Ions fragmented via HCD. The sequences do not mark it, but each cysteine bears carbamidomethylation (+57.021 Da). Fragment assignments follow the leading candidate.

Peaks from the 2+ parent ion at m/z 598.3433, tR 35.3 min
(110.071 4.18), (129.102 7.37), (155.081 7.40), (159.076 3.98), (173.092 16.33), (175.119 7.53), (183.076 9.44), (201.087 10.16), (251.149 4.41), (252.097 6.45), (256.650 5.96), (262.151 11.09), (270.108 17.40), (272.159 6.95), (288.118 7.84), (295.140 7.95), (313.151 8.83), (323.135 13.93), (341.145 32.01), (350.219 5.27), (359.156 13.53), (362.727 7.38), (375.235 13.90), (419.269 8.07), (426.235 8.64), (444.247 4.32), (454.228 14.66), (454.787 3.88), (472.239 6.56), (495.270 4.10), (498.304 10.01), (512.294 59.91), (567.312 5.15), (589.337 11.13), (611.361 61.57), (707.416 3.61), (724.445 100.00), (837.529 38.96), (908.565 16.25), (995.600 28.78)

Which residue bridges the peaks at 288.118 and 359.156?
The difference is 71.038, which corresponds to alanine (A), residue mass 71.037.

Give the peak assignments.
175.12 y1 | 262.15 y2 | 375.24 y3 | 512.29 y4 | 611.36 y5 | 724.45 y6 | 362.73 y6^2+ | 837.53 y7 | 419.27 y7^2+ | 908.57 y8 | 454.79 y8^2+ | 995.60 y9 | 498.30 y9^2+ | 201.09 b2 | 288.12 b3 | 359.16 b4 | 472.24 b5 | 495.27 y4-NH3 | 707.42 y6-NH3 | 183.08 b2-H2O | 270.11 b3-H2O | 341.15 b4-H2O | 454.23 b5-H2O | 567.31 b6-H2O | 173.09 a2 | 444.25 a5 | 589.34 precursor-H2O^2+ | 159.08 internal AS | 251.15 internal HL | 272.16 internal SAI | 350.22 internal LVH | 110.07 immonium H

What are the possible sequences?
EASAILVHLSR
Match probability: 0.99

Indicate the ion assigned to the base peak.
The ion y6 gives the peak at m/z 724.445; it corresponds to the last 6 residues (LVHLSR), charge 1+.

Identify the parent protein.
Glutamine amidotransferase-like class 1 domain-containing protein 3, mitochondrial (GATD3, P0DPI2), residues 62 to 72.

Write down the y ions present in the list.
y1, y2, y3, y4, y5, y6, y7, y8 and y9.

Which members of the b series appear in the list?
b2, b3, b4 and b5.